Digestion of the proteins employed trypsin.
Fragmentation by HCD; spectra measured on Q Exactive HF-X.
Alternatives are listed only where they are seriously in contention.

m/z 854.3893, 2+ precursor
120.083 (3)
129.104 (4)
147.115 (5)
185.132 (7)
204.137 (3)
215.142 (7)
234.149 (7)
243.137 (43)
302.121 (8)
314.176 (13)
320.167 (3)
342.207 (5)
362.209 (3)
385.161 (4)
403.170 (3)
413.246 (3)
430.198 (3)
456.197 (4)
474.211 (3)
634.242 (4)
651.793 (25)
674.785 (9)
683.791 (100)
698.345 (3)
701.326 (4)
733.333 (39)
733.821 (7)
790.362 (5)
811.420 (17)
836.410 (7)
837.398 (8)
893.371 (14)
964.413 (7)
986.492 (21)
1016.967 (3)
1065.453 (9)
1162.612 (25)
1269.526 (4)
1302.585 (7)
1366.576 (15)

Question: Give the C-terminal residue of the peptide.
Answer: K, lysine.

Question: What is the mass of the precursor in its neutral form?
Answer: By the relation M = (m/z − 1.00728) × 2, M is 1706.764 Da.

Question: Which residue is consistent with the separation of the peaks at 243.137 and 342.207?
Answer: The interval measures 99.070 and matches valine (V), residue mass 99.068.

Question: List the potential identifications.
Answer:
- LEVPGM(+15.99)TAC(+57.02)PNC(+57.02)GASK (secure)

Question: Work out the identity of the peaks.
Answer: y1+ (147.115), y2+ (234.149), y4+ (362.209), y7+ (733.333), y8+ (893.371), y9+ (964.413), y10+ (1065.453), y12+ (1269.526), y13+ (1366.576), y13++ (683.791), b2+ (243.137), b3+ (342.207), y1-H2O+ (129.104), y13-CH4SO++ (651.793), y13-H2O++ (674.785), a2+ (215.142), int PGM(+15.99) (302.121), int PGM(+15.99)T (403.170), int PGM(+15.99)TA (474.211), int PGM(+15.99)TAC(+57.02) (634.242)

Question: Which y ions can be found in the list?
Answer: y1, y2, y4, y7, y8, y9, y10, y12 and y13.

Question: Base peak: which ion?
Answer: m/z 683.791 = y13++; the last 13 residues (PGMTACPNCGASK), charge 2+.